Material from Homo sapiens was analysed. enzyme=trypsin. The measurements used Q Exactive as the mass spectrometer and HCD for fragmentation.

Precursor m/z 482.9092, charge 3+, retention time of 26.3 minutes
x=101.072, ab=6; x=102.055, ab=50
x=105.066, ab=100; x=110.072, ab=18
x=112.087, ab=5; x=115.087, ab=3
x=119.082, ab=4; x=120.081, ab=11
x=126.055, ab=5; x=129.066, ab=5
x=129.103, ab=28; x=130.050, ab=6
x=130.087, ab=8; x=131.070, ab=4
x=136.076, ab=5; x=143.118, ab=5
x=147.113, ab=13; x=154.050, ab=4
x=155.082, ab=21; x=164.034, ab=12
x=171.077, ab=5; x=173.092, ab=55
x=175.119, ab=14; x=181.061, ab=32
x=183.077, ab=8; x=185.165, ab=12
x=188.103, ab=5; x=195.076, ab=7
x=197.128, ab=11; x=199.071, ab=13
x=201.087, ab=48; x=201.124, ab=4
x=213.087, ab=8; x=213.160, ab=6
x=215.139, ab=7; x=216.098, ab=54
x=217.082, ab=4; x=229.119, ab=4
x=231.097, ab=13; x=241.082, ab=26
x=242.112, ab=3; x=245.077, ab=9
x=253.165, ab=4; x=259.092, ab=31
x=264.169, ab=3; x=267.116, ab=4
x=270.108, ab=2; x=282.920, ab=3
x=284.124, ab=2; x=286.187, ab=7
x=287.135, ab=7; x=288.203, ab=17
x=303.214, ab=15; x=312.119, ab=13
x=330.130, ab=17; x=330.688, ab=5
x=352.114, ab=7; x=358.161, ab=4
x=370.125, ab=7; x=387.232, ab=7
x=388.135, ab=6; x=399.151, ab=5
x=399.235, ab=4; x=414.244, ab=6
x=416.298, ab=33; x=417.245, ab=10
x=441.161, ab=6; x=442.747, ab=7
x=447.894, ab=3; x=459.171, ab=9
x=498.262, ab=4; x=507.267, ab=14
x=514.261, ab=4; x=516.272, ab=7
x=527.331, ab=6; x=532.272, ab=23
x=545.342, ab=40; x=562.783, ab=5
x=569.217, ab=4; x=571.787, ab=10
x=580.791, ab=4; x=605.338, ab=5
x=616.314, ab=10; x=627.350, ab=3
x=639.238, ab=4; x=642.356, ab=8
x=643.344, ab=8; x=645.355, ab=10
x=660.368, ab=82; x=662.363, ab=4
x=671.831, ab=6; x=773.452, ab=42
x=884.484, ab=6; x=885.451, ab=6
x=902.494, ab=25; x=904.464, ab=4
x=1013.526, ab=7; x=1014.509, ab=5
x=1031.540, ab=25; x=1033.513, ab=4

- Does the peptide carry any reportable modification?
  Modifications to report: none.

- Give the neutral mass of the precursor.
  With 1.00728 as the proton mass, (m/z − 1.00728) × 3 = 1445.706 Da.

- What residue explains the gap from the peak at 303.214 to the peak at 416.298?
  For a gap of 113.084, the match is leucine or isoleucine (L/I), with residue mass 113.084.

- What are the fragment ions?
  147.113  y1
303.214  y2
416.298  y3
545.342  y4
660.368  y5
330.688  y5++
773.452  y6
387.232  y6++
902.494  y7
1031.540  y8
516.272  y8++
580.791  y9++
616.314  y10++
216.098  b2
287.135  b3
129.103  y1-H2O
130.087  y1-NH3
286.187  y2-NH3
527.331  y4-H2O
264.169  y4-H2O++
642.356  y5-H2O
643.344  y5-NH3
884.484  y7-H2O
442.747  y7-H2O++
1013.526  y8-H2O
1014.509  y8-NH3
507.267  y8-H2O++
571.787  y9-H2O++
671.831  y11-NH3++
199.071  b2-NH3
270.108  b3-NH3
399.151  b4-NH3
188.103  a2
312.119  int(AEE-H2O)
330.130  int(AEE)
358.161  int(EID)
370.125  int(EEE-H2O)
388.135  int(EEE)
399.235  int(EIR)
459.171  int(AEEE)
514.261  int(DEIR)
101.072  imm. Q
102.055  imm. E
112.087  imm. R-NH3

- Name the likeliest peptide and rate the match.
  SQAEEEIDEIRK
Posterior probability: 99%

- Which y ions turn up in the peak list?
  y1, y2, y3, y4, y5, y6, y7, y8, y9 and y10.

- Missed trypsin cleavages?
  n = 1; after R11.

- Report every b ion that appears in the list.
  b2 and b3.